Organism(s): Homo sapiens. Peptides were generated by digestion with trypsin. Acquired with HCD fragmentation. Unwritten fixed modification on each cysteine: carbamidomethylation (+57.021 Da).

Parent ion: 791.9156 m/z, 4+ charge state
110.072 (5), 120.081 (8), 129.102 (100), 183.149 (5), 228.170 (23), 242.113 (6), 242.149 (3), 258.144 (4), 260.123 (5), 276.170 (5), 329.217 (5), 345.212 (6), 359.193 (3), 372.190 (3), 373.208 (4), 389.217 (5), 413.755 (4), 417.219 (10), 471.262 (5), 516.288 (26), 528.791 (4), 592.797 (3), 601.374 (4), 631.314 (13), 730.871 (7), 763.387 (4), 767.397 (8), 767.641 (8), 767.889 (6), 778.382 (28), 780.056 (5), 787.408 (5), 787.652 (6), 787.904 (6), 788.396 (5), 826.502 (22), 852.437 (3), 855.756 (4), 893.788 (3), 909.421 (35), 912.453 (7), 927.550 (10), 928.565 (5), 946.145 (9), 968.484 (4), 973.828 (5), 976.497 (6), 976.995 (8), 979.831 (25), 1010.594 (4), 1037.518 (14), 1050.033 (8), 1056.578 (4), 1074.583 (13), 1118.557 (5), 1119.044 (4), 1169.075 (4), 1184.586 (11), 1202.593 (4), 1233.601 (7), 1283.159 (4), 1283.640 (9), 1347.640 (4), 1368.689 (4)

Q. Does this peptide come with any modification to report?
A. None.

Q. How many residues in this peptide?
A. 27 amino acid residues.

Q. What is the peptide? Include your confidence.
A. VKTTGIVETHFTFKDLYFKMFDVGGQR
Estimated probability: 99%

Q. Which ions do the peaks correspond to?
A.
H immonium 110.072
F immonium 120.081
b2 228.170
int. TTG-18 242.113
int. TTG 260.123
int. FK 276.170
b3 329.217
int. TTGI 373.208
y4 417.219
y5 516.288
y10(2+) 592.797
y6 631.314
y12(2+) 730.871
y7 778.382
precursor-18(4+) 787.408
precursor-17(4+) 787.652
precursor-17(4+) M+1 787.904
y13(2+) 788.396
y14(2+) 852.437
y21(3+) 855.756
y8 909.421
y23(3+) 912.453
y24(3+) 946.145
y16(2+) 976.497
y16(2+) M+1 976.995
y25(3+) 979.831
y9 1037.518
y17(2+) 1050.033
y18(2+) 1118.557
y19(2+) 1169.075
y10 1184.586
y20(2+) 1233.601
y11 1347.640

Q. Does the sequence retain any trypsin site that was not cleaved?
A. It contains 3, located after K2, K14 and K19.